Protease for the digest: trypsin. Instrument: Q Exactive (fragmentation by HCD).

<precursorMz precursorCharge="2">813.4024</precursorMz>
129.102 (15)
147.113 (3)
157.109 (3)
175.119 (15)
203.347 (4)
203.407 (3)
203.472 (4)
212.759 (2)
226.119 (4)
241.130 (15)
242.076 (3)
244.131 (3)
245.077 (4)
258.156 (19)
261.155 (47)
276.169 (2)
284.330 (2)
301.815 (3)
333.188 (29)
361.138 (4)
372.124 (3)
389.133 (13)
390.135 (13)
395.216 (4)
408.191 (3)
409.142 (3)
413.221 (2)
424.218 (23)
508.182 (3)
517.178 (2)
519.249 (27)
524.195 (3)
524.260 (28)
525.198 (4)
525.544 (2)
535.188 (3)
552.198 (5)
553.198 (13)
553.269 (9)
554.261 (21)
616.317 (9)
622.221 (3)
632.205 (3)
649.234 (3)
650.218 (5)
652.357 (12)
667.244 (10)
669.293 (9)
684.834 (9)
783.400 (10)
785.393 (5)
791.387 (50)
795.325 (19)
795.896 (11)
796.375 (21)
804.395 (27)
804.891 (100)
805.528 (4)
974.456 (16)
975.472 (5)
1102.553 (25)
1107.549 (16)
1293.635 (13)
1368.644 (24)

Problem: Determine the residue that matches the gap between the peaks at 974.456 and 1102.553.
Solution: The match is lysine (K): gap 128.097, residue mass 128.095.

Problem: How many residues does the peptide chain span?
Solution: Its length is 14 residues.

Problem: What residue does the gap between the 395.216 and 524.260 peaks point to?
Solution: For a gap of 129.044, the match is glutamate (E), with residue mass 129.043.

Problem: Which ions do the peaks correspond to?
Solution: 804.891 is precursor-NH3++ | 333.188 is y3+ | 524.260 is b4+ | 519.249 is y5+ | 804.395 is precursor-H2O++ | 1102.553 is y10+ | 1368.644 is y12+ | 258.156 is b2+ | 974.456 is y9+ | 1107.549 is b9+ | 175.119 is y1+ | 241.130 is b2-NH3+ | 1293.635 is b11+ | 652.357 is b5+ | 684.834 is y12++ | 395.216 is b3+ | 157.109 is y1-H2O+

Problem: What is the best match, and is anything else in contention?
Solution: TRHEKPTQEGETGR
Certainty: 99%

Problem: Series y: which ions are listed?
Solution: y1, y3, y5, y9, y10 and y12.